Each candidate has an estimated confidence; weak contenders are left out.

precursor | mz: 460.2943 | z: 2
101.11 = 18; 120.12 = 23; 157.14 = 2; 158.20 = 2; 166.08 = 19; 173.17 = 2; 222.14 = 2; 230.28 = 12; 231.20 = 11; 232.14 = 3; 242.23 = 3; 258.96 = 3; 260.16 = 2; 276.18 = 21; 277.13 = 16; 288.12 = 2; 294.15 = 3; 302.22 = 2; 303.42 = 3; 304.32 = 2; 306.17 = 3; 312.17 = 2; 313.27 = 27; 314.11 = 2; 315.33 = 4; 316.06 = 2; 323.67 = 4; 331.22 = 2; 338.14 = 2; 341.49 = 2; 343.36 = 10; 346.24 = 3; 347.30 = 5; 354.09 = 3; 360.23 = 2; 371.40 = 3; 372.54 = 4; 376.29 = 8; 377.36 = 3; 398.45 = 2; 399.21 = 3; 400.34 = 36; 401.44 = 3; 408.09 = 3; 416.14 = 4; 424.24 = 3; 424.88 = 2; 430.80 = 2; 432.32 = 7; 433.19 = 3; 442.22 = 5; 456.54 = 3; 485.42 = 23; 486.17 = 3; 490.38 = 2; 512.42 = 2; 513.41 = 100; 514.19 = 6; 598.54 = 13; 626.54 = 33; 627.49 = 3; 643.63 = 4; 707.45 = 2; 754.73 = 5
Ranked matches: {"(tmt)-LLGLAGF": 0.80}
Measured neutral mass: 918.574 Da
Annotation:
120.12 imm. F
166.08 y1
276.18 y3-18
294.15 y3
315.33 a1
343.36 b1
456.54 b2
485.42 a3
513.41 b3
598.54 a4
626.54 b4
627.49 b4 iso1
754.73 b6

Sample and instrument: The sample was prepared from Homo sapiens. Proteolysis was carried out with trypsin. Peptides were fragmented with HCD and the spectra were recorded on Orbitrap Fusion. Fragment m/z values are accurate only to about 0.5.